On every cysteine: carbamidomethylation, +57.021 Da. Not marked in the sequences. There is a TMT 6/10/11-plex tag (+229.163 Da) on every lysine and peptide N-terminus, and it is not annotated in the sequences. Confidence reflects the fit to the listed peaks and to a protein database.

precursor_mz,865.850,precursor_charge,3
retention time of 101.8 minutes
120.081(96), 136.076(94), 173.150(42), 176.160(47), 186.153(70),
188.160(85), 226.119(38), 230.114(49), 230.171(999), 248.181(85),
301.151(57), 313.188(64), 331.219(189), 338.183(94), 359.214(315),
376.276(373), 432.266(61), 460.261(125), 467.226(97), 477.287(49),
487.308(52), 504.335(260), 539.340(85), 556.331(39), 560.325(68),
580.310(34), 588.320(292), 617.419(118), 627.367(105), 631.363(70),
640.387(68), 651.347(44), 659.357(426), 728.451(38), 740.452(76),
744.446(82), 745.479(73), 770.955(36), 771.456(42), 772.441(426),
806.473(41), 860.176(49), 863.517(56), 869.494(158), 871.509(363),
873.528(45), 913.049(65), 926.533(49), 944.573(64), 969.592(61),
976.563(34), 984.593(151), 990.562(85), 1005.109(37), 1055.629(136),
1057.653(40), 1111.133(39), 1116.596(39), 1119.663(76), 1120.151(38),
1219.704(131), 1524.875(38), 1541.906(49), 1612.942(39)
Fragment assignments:
  230.114 internal TQ
  230.171 tag ion
  301.151 internal TQA
  313.188 internal QAL
  331.219 a1+
  359.214 b1+
  376.276 y1+
  432.266 a2+
  460.261 b2+
  487.308 y2-NH3+
  504.335 y2+
  560.325 a3+
  588.320 b3+
  617.419 y3+
  631.363 a4+
  659.357 b4+
  728.451 y4-NH3+
  744.446 a5+
  745.479 y4+
  770.955 y11++
  771.456 y11++ isotope
  772.441 b5+
  806.473 y12++
  860.176 precursor-NH3+++
  871.509 b6+
  873.528 y5+
  944.573 y6+
  984.593 b7+
  1055.629 b8+
  1057.653 y7+
Putative peptide: ETQALVLAPTRELAQQIQK, probability 99%
Modified residues: only the fixed ones; Monoisotopic mass: 2594.5161 Da; Intensity explained: 70%; Taxon: Mus musculus; Observed mass: 2594.528 Da; Order not fixed by the main ion series: P9-E12

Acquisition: This one is from Mus musculus. Mouse model of Parkinson disease expressing A53T alpha-synuclein was compared with the same model carrying a mild mitochondrial protein import clogger (Ant1 mutant). Detergent-insoluble fractions of spinal cord were analysed by TMT proteomics to find co-aggregating mitochondrial proteins. Sample details: material: spinal cord, Triton X-100 insoluble fraction; extract: 0.5% Triton X-100 insoluble fraction. Proteolysis: trypsin. The experiment used Orbitrap Fusion Lumos as its mass spectrometer.